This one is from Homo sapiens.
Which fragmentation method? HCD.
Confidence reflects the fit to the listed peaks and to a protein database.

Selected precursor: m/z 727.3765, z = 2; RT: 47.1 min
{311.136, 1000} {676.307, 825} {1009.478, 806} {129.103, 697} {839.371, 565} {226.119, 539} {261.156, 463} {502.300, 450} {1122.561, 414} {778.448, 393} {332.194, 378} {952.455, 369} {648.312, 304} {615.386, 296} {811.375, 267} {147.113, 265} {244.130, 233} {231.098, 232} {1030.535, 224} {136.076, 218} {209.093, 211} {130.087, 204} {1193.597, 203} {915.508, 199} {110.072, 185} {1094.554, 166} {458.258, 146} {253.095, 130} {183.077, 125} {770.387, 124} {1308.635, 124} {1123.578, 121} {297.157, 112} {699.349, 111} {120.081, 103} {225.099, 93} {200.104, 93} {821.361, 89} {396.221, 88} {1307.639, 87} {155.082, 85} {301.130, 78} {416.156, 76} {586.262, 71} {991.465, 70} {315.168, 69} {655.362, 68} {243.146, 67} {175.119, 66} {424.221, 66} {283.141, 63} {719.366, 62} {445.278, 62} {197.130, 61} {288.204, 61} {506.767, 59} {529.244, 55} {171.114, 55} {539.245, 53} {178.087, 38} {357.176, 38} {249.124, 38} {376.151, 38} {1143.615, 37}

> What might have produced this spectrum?
1) (pyro)-QAQIDHYLGLANK	99%

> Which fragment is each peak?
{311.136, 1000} [b3] {676.307, 825} [b6] {1009.478, 806} [b9] {129.103, 697} [y1-H2O] {839.371, 565} [b7] {226.119, 539} [n/a] {261.156, 463} [y2] {502.300, 450} [y5] {1122.561, 414} [b10] {778.448, 393} [y7] {332.194, 378} [y3] {952.455, 369} [b8] {648.312, 304} [a6] {615.386, 296} [y6] {811.375, 267} [a7] {147.113, 265} [y1] {244.130, 233} [y2-NH3] {231.098, 232} [n/a] {1030.535, 224} [y9] {136.076, 218} [Imm-Y] {209.093, 211} [n/a] {130.087, 204} [y1-NH3] {1193.597, 203} [b11] {915.508, 199} [y8] {110.072, 185} [Imm-H] {1094.554, 166} [n/a] {458.258, 146} [y8^2+] {253.095, 130} [internal-DH] {183.077, 125} [b2] {770.387, 124} [n/a] {1308.635, 124} [b12 iso1] {1123.578, 121} [n/a] {297.157, 112} [n/a] {699.349, 111} [n/a] {120.081, 103} [n/a] {225.099, 93} [internal-DH-CO] {200.104, 93} [internal-AQ] {821.361, 89} [b7-H2O] {396.221, 88} [n/a] {1307.639, 87} [b12] {155.082, 85} [a2] {301.130, 78} [internal-HY] {416.156, 76} [internal-DHY] {586.262, 71} [n/a] {991.465, 70} [b9-H2O] {315.168, 69} [y3-NH3] {655.362, 68} [n/a] {243.146, 67} [y2-H2O] {175.119, 66} [n/a] {424.221, 66} [b4] {283.141, 63} [a3] {719.366, 62} [n/a] {445.278, 62} [y4] {197.130, 61} [n/a] {288.204, 61} [n/a] {506.767, 59} [y9-H2O^2+] {529.244, 55} [internal-IDHY] {171.114, 55} [internal-LG] {539.245, 53} [b5] {178.087, 38} [n/a] {357.176, 38} [internal-QID] {249.124, 38} [n/a] {376.151, 38} [n/a] {1143.615, 37} [y10]

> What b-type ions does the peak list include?
b2, b3, b4, b5, b6, b7, b8, b9, b10, b11 and b12.

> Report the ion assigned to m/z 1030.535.
Peak m/z 1030.535 -> y9: the last 9 residues (DHYLGLANK), charge 1+.

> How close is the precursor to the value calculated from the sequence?
Calculated m/z 727.3753 implies an error of +1.6 ppm.

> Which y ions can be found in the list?
y1, y2, y3, y4, y5, y6, y7, y8, y9 and y10.